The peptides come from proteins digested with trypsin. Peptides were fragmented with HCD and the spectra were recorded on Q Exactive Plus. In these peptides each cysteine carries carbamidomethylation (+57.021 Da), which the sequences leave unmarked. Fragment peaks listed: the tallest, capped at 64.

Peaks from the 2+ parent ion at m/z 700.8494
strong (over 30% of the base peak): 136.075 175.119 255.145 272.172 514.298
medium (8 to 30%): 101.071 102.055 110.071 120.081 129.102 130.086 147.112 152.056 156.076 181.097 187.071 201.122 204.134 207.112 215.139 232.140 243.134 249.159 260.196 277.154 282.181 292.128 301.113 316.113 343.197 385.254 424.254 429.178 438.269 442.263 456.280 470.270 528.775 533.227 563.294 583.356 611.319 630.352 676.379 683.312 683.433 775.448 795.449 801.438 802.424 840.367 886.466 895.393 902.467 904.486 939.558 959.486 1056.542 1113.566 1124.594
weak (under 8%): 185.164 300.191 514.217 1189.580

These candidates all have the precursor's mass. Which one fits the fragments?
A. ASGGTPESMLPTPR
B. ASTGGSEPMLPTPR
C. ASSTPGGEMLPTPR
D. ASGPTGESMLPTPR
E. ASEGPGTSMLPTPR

The peptide is ASEGPGTSMLPTPR (E). In terms of matched b and y ions, the counts are 5 for A, 4 for B, 4 for C, 5 for D and 10 for E.

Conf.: 90%
Peak assignments:
175.119 → y1
272.172 → y2
470.270 → y4
583.356 → y5
801.438 → y7
902.467 → y8
959.486 → y9
1056.542 → y10
528.775 → y10 2+
1113.566 → y11
255.145 → y2-NH3
102.055 → immonium E